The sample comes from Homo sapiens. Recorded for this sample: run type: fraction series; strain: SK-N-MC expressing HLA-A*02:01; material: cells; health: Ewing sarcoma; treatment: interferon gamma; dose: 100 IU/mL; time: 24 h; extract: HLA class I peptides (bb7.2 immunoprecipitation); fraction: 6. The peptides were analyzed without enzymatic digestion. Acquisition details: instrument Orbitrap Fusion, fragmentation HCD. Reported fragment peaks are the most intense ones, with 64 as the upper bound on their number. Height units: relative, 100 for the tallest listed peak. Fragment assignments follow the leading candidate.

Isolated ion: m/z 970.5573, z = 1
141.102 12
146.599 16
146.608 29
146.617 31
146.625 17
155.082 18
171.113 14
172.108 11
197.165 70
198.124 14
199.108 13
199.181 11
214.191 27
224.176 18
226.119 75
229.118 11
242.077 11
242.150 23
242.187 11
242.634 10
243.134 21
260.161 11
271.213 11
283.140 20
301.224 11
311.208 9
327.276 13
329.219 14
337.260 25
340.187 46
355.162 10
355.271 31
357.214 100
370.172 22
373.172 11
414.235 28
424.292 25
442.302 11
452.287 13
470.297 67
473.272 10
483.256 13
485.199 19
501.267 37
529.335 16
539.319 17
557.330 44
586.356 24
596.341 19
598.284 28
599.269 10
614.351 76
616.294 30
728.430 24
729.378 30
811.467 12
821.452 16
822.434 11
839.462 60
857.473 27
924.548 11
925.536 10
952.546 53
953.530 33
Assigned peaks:
260.161: y2 +QL
357.214: y3 +P
414.235: y4 +G
501.267: y5 +S
616.294: y6 +D
729.378: y7 +I
242.187: b2 +KI
355.271: b3 +I
470.297: b4 +D
557.330: b5 +S
614.351: b6 +G
839.462: b8 +PQ
242.150: y2-H2O
483.256: y5-H2O
598.284: y6-H2O
599.269: y6-NH3
452.287: b4-H2O
539.319: b5-H2O
596.341: b6-H2O
821.452: b8-H2O
822.434: b8-NH3
214.191: a2
327.276: a3
442.302: a4
529.335: a5
586.356: a6
811.467: a8
952.546: precursor-H2O
953.530: precursor-NH3
155.082: int(GP)
198.124: int(PQ-CO)
226.119: int(PQ)
229.118: int(ID)
283.140: int(GPQ)
370.172: int(SGPQ)
373.172: int(IDSG)
Top candidate: KIIDSGPQL
Confidence: confident, 99%
PTMs: none
Molecular formula: C43H75N11O14
Theoretical neutral mass: 969.5495 Da
Precursor mass error: +0.5 ppm
Cleavages seen: 7 of 8
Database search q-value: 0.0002
Source protein: Protein FAM91A1 (FAM91A1, Q658Y4)
Location: 195-203
Order taken from the database: K1-I2